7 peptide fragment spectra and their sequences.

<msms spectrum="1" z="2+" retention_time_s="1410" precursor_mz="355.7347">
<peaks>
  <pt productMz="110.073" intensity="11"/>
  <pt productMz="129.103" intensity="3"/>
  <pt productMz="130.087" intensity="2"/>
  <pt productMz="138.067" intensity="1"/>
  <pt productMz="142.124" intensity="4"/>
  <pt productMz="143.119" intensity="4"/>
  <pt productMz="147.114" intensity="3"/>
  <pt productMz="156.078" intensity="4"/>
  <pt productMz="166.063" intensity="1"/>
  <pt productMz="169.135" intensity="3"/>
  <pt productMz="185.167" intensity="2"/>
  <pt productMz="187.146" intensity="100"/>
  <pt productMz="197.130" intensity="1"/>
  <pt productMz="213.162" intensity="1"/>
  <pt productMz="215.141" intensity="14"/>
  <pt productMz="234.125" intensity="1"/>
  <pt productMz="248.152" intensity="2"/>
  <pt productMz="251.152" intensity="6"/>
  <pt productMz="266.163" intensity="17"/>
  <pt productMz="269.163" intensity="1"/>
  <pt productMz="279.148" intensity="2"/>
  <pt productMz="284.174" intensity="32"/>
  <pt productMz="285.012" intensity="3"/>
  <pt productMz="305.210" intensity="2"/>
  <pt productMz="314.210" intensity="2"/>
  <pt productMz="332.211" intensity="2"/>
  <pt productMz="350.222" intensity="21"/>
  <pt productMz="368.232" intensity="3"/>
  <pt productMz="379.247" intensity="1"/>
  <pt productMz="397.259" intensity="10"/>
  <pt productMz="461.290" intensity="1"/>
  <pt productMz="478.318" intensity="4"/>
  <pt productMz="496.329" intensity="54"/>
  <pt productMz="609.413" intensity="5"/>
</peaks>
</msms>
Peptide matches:
1) TIVIHK, 0.90
2) TLVIHK, 0.05
Calculated mass: 709.4487 Da
Residues the ladder does not order: none
Peaks accounted for under the best match:
immonium H: 110.073
y1-H2O: 129.103
y1-NH3: 130.087
y1: 147.114
internal IV-CO: 185.167
a2: 187.146
b2-H2O: 197.130
internal IV: 213.162
b2: 215.141
internal IH: 251.152
y2-H2O: 266.163
y2: 284.174
y5^2: 305.210
b3: 314.210
internal VIH: 350.222
y3-H2O: 379.247
y3: 397.259
y4-H2O: 478.318
y4: 496.329
y5: 609.413

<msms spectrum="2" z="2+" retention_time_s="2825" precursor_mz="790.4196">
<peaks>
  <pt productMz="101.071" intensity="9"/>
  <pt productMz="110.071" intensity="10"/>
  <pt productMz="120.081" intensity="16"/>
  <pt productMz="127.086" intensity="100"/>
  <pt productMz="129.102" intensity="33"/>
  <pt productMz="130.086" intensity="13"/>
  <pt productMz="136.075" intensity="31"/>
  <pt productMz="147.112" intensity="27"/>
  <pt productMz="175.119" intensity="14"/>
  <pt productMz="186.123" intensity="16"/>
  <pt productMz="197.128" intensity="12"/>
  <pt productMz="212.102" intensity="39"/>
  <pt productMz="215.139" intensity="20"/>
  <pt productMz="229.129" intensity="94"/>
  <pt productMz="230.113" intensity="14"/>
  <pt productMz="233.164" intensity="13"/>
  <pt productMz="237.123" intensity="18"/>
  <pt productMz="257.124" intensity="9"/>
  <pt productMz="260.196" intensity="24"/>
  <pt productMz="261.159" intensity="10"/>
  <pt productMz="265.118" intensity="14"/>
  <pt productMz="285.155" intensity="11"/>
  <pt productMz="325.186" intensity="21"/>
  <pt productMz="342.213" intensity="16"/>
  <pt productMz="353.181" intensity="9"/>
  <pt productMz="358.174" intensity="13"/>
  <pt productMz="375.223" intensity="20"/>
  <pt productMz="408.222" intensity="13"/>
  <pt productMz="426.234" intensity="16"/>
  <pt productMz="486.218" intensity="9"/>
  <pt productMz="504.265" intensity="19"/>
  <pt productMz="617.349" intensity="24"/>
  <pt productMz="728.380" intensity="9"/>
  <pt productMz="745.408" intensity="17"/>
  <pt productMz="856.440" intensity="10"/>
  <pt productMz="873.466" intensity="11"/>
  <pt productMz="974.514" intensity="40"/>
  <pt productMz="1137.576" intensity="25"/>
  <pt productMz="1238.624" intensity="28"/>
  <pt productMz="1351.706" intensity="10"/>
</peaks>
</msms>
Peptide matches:
1) (+43.01)-GKLTYTQQLEDLK, 0.98
Calculated mass: 1578.8253 Da
Protein's organism: Homo sapiens
Residues the ladder does not order: G1-K2
Peaks accounted for:
immonium Q: 101.071
y1-H2O: 129.102
y1-NH3: 130.086
immonium Y: 136.075
y1: 147.112
internal LT-H2O: 197.128
b2-NH3: 212.102
internal LT: 215.139
b2: 229.129
internal TQ: 230.113
internal TY-CO: 237.123
internal QQ: 257.124
y2: 260.196
internal TY: 265.118
b3-NH3: 325.186
b3: 342.213
internal TQQ: 358.174
y3: 375.223
b4-NH3: 426.234
internal QLED: 486.218
y4: 504.265
y5: 617.349
y6-NH3: 728.380
y6: 745.408
y7-NH3: 856.440
y7: 873.466
y8: 974.514
y9: 1137.576
y10: 1238.624
y11: 1351.706

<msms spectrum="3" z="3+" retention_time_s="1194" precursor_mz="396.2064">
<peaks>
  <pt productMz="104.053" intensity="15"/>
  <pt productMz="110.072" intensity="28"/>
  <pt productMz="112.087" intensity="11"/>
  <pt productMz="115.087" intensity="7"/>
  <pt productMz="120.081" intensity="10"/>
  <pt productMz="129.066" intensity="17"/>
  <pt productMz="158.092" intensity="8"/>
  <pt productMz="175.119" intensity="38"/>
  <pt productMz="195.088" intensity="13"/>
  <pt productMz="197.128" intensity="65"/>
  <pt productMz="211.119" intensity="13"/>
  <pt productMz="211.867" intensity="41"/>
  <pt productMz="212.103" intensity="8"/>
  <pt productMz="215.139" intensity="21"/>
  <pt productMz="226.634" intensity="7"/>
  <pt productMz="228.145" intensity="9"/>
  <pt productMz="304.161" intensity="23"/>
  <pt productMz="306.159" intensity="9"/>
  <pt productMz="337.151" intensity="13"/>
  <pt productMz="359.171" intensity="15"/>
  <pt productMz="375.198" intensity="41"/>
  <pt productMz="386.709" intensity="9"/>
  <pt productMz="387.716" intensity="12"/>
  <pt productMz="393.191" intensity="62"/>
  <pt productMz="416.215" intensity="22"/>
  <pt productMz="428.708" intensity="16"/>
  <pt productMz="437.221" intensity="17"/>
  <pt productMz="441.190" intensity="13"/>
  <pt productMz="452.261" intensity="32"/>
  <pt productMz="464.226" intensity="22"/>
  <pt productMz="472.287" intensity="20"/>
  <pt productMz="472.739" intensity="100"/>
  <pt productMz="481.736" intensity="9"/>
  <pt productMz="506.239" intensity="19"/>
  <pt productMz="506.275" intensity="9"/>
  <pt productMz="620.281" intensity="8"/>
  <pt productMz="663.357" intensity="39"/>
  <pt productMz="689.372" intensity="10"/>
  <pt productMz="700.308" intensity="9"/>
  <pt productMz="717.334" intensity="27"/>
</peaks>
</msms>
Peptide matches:
1) EIARPNMAER, 0.99
Calculated mass: 1185.5924 Da
Protein's organism: Homo sapiens
Residues the ladder does not order: E1-I2
Peaks accounted for:
immonium M: 104.053
immonium R-NH3: 112.087
y1-NH3: 158.092
y1: 175.119
internal PN: 212.103
a2: 215.139
b4-H2O^2: 226.634
internal AR: 228.145
y2: 304.161
y6^2: 359.171
y3: 375.198
y7-NH3^2: 428.708
y7^2: 437.221
b4-H2O: 452.261
y8-NH3^2: 464.226
y8^2: 472.739
y4: 506.239
y5: 620.281
b6-H2O: 663.357
y6-NH3: 700.308
y6: 717.334

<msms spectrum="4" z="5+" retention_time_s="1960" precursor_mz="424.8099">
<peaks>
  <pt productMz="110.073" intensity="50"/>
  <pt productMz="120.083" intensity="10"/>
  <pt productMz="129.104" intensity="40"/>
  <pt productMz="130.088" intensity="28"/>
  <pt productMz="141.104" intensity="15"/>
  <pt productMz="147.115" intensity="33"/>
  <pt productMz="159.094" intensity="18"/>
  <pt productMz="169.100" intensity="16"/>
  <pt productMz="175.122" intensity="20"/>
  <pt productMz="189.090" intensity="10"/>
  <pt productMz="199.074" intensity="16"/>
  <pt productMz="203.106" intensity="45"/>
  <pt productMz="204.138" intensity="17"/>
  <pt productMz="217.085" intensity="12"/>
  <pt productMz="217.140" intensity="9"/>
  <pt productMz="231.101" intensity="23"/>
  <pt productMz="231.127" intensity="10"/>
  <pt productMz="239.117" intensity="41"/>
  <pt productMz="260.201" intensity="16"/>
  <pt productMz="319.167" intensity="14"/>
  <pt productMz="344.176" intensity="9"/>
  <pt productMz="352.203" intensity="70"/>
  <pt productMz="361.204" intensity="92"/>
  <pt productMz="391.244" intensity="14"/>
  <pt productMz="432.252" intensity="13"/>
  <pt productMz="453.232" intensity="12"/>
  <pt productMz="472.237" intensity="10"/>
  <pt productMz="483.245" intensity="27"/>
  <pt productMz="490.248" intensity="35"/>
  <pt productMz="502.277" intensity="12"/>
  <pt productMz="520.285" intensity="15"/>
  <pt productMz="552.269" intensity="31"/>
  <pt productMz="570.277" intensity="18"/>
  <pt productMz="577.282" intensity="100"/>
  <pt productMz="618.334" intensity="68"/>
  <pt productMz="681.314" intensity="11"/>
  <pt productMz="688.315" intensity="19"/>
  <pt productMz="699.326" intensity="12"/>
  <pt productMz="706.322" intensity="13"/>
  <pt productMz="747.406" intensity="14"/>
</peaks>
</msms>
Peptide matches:
1) MPAFHHEEEKHNLEMLK, 0.90
Calculated mass: 2118.9979 Da
Residues the ladder does not order: M1-H11, N12-L13
Peaks accounted for:
immonium H: 110.073
immonium F: 120.083
y1-H2O: 129.104
y1-NH3: 130.088
y1: 147.115
y2: 260.201
y3: 391.244
y4-H2O: 502.277
y4: 520.285
b14^3: 577.282
y6: 747.406

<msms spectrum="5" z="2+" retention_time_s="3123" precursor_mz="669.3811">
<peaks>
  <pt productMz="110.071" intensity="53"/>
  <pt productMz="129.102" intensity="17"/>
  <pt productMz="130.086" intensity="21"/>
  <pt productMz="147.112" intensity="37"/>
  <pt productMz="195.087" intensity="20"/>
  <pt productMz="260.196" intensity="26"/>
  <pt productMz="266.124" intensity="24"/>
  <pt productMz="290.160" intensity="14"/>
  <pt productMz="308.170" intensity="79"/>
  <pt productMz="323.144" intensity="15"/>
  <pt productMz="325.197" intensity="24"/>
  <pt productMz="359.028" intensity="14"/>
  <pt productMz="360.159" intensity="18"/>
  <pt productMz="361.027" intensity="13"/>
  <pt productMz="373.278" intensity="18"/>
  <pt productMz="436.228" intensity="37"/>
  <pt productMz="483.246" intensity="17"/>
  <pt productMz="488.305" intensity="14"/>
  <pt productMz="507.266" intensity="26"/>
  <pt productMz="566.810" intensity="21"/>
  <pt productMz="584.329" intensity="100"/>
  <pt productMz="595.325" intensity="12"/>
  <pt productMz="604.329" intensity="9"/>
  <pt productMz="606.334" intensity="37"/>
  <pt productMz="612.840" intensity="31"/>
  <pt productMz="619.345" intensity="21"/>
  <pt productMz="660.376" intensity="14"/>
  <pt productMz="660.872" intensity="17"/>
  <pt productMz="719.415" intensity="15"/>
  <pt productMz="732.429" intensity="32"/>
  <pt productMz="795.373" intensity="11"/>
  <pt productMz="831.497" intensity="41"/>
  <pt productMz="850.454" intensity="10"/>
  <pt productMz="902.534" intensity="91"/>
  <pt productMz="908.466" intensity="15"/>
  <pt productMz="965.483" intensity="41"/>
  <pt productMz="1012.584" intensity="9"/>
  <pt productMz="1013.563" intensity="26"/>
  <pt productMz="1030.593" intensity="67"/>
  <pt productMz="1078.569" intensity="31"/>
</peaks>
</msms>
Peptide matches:
1) IGHQAVLMDLIK, 0.99
Calculated mass: 1336.7537 Da
Protein's organism: Homo sapiens
Residues the ladder does not order: none
Peaks accounted for:
immonium H: 110.071
y1-H2O: 129.102
y1-NH3: 130.086
y1: 147.112
internal GH: 195.087
y2: 260.196
internal HQ: 266.124
b3-H2O: 290.160
b3: 308.170
internal GHQ: 323.144
internal LMD: 360.159
y3: 373.278
b4: 436.228
b9^2: 483.246
y4: 488.305
b5: 507.266
y10^2: 584.329
y11-NH3^2: 604.329
b6: 606.334
y11^2: 612.840
y5: 619.345
precursor-H2O^2: 660.376
precursor-NH3^2: 660.872
b7: 719.415
y6: 732.429
y7: 831.497
b8: 850.454
y8: 902.534
b9: 965.483
y9-H2O: 1012.584
y9-NH3: 1013.563
y9: 1030.593
b10: 1078.569

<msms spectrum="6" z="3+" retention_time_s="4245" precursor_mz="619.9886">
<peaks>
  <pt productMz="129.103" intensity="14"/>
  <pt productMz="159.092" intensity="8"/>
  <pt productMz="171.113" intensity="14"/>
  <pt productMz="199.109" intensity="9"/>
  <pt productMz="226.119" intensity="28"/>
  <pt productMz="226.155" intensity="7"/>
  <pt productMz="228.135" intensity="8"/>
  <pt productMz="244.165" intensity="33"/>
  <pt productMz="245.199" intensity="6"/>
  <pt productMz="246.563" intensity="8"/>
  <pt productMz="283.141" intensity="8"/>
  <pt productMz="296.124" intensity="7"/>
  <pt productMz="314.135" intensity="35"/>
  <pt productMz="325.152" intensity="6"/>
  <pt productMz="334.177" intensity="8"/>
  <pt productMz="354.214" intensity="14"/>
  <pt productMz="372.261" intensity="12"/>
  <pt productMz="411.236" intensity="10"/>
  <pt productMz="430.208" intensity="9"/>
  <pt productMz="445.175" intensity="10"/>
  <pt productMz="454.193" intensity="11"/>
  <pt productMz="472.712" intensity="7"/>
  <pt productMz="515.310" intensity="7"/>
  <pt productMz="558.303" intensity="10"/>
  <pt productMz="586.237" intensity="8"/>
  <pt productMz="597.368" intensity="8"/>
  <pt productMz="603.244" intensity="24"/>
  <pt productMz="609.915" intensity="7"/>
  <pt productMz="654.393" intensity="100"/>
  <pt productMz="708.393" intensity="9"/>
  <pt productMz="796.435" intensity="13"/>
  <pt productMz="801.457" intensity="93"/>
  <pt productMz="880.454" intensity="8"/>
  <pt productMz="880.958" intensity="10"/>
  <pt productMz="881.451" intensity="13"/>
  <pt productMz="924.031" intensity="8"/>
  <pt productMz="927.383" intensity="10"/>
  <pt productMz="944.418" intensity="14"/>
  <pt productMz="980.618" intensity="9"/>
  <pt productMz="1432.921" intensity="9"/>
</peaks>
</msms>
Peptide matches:
1) PTDMSALNNLFGPQKPK, 0.99
Calculated mass: 1856.9455 Da
Protein's organism: Homo sapiens
Residues the ladder does not order: S5-A6, L7-N9, P13-Q14, P16-K17
Peaks accounted for:
y1-H2O: 129.103
a2: 171.113
b2: 199.109
internal PQ: 226.119
y2-H2O: 226.155
internal LN: 228.135
y2: 244.165
internal GPQ: 283.141
b3-H2O: 296.124
b3: 314.135
internal PQK: 354.214
y3: 372.261
internal GPQK: 411.236
internal FGPQ: 430.208
b4: 445.175
y5: 597.368
b6: 603.244
y6: 654.393
y7: 801.457
y16^2: 880.958
b9-NH3: 927.383
b9: 944.418

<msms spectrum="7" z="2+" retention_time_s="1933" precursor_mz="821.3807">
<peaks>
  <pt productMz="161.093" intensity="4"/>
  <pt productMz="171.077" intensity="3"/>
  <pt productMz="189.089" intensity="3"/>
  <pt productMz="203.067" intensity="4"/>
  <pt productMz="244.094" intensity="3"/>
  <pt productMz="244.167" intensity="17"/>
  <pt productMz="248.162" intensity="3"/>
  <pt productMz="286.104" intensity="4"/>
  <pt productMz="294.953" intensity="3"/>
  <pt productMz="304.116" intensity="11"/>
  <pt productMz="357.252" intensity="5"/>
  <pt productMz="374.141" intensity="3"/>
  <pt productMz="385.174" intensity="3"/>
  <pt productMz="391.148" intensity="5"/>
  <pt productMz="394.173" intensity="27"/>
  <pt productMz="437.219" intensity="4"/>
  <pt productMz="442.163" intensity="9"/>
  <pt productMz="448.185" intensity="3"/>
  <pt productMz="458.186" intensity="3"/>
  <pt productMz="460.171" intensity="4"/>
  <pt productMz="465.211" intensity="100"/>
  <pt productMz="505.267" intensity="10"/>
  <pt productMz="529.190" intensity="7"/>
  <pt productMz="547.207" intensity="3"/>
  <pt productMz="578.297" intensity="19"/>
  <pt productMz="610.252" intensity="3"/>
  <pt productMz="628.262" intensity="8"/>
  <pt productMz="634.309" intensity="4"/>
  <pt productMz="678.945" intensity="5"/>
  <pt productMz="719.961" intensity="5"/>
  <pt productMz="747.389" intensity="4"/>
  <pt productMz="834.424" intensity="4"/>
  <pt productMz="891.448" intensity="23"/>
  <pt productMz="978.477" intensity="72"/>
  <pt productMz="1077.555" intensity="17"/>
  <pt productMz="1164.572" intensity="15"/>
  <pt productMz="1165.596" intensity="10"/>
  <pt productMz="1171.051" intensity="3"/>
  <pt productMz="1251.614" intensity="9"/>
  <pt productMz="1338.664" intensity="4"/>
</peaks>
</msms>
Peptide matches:
1) STDSSSVSGSLQ(+0.98)QETK, 0.95
Calculated mass: 1640.7377 Da
Protein's organism: Homo sapiens
Residues the ladder does not order: S1-T2, Q13-E14, T15-K16
Peaks accounted for:
a2: 161.093
b2-H2O: 171.077
b2: 189.089
internal DS: 203.067
y2: 248.162
b3-H2O: 286.104
b3: 304.116
b4: 391.148
y8-H2O^2: 437.219
b5-H2O: 460.171
y4: 505.267
b6-H2O: 547.207
y5: 634.309
y6: 747.389
y7: 834.424
y8: 891.448
y9: 978.477
y10: 1077.555
y11: 1164.572
y12: 1251.614
y13: 1338.664

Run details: Organism: Homo sapiens. The proteins were cleaved with trypsin. Peptides were fragmented with HCD.